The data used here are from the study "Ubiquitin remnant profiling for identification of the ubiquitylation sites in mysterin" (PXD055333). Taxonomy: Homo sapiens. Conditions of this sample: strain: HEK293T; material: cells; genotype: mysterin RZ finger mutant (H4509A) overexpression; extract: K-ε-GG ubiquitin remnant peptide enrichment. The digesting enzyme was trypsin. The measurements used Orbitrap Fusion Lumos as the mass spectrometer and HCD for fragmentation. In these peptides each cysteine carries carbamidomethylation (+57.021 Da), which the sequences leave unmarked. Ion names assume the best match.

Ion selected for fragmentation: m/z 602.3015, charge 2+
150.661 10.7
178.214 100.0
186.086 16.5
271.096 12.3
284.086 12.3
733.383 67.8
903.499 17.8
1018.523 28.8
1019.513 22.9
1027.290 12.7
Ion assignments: 733.383 [y6]; 903.499 [y8]; 1018.523 [y9]; 186.086 [b2]; 284.086 [b3-NH3]
Top hit: GQDGIGSK[GG]AEK
Estimated confidence: 75%
Alternatives: GQDGIGSKAEK[GG] (15%)
Protein match: Poly [ADP-ribose] polymerase 1 (PARP1, P09874)
Taxon: Homo sapiens
Precursor neutral mass: 1202.588 Da